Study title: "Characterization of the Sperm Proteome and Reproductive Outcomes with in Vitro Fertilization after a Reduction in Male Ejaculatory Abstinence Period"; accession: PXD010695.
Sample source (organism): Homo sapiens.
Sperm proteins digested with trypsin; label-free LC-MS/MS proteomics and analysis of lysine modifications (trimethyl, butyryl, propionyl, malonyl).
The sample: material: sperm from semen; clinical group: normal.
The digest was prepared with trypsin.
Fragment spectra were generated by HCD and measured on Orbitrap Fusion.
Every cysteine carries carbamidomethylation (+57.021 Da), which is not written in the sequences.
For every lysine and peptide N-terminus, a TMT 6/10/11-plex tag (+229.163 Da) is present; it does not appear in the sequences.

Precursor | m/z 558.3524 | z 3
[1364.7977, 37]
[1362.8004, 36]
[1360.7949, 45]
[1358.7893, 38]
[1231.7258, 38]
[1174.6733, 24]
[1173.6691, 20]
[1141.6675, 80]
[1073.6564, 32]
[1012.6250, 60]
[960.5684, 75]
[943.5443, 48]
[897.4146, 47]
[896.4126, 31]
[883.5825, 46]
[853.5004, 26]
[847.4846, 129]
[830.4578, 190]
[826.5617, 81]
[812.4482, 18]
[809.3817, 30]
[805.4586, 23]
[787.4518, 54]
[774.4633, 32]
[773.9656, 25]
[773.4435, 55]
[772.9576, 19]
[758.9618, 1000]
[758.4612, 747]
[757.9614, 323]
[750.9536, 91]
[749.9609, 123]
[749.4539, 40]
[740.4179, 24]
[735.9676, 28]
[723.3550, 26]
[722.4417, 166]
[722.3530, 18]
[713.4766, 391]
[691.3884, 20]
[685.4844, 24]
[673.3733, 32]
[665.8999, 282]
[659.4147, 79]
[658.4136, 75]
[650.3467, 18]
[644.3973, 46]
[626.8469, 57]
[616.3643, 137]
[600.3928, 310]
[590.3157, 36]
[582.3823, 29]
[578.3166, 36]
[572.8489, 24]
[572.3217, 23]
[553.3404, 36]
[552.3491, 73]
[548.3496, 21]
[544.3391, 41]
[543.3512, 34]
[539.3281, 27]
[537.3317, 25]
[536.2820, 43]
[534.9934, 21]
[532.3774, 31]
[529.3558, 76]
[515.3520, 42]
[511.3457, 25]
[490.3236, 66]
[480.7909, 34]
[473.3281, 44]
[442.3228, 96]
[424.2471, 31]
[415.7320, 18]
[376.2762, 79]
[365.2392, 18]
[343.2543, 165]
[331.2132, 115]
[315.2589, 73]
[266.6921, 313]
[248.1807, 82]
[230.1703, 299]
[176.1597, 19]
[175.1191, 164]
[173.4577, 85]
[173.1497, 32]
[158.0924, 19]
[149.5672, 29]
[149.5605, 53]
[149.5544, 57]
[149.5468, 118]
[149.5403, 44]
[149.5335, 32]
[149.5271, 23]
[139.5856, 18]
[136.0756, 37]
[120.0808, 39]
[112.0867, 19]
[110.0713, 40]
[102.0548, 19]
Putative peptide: RTLLIDELNK, probability 50%; alternatively anything else, probability 50%
Neutral mass: 1672.035 Da
Fragment annotation:
y1: 376.2762
y2: 490.3236
y5: 847.4846
y5++: 424.2471
y6: 960.5684
y6++: 480.7909
y7: 1073.6564
y7++: 537.3317
y9++: 644.3973
b5: 826.5617
y5-NH3: 830.4578
y5-NH3++: 415.7320
y6-NH3: 943.5443
parent-H2O+++: 552.3491
E immonium: 102.0548
R-NH3 immonium: 112.0867